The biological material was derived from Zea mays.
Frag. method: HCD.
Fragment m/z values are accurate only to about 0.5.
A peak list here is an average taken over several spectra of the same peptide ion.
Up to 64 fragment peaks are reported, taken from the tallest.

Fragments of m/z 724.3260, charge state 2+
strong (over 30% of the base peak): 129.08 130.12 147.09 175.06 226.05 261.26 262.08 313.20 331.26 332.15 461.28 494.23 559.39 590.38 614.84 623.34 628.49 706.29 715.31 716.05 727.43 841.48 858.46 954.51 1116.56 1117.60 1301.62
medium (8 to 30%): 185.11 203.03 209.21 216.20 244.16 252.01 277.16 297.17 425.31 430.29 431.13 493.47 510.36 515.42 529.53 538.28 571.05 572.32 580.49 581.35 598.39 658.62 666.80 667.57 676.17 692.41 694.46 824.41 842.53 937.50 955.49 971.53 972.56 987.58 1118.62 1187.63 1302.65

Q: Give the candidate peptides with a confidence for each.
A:
  DSQYLNHEEANK, 99%

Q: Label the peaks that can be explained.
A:
y1-H2O	129.08
y1	147.09
a2	175.06
b2-H2O	185.11
b2	203.03
y2-NH3	244.16
y2	261.26
b3-H2O	313.20
b3	331.26
y4	461.28
b4	494.23
y9^2+	559.39
y5-H2O	572.32
y5	590.38
y10^2+	623.34
y11^2+	666.80
parent-H2O^2+	715.31
y6	727.43
y7-NH3	824.41
y7	841.48
y7 isotope	842.53
b7	858.46
y8-NH3	937.50
y8	954.51
y8 isotope	955.49
b8	987.58
b9	1116.56
y9	1117.60
y9 isotope	1118.62
b10	1187.63
b11	1301.62
b11 isotope	1302.65

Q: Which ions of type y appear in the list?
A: y1, y2, y4, y5, y6, y7, y8, y9, y10 and y11.